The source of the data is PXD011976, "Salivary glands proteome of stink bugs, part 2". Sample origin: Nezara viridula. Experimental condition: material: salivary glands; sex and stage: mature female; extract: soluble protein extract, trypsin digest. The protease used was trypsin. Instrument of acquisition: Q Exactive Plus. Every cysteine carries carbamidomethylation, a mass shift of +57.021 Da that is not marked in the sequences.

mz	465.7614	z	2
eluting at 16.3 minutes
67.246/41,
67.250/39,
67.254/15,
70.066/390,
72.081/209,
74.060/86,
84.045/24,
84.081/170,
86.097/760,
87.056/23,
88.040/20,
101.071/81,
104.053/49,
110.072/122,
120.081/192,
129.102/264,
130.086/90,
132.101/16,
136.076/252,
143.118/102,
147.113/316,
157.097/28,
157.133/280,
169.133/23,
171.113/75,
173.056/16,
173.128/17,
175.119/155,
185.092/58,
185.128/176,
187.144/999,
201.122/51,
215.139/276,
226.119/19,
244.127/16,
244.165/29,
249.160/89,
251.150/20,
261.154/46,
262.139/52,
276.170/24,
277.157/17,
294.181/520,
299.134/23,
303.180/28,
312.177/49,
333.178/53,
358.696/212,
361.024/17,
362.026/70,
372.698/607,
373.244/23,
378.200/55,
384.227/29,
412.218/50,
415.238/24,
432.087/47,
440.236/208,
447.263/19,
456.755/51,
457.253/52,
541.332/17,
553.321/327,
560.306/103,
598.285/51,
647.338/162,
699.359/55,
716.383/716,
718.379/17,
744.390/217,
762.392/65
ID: TLYLQHR
Match probability: 0.99
Chemical formula: C42H67N13O11 | Precursor mass error: -0.1 ppm | Share of listed intensity explained: 48% | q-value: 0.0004 | Protein: Sidoreflexin (NEZAVI_LOCUS8907, A0A9P0MQY5) | Residues: 50-56 | Protein's organism: Nezara viridula | Neutral mass: 929.508 Da | Stretches of unproven order: none
Labelled peaks:
ion	m/z
y1	175.119
y2	312.177
y3	440.236
y4	553.321
y5	716.383
y5++	358.696
y6++	415.238
b2	215.139
b3	378.200
y5-NH3	699.359
a1	74.060
a2	187.144
precursor-H2O++	456.755
internal-LY-CO	249.160
internal-LY	277.157
Imm-Q-NH3	84.045
Imm-L/I	86.097
Imm-Q	101.071
Imm-H	110.072
Imm-Y	136.076
precursor-H2O++ isotope	457.253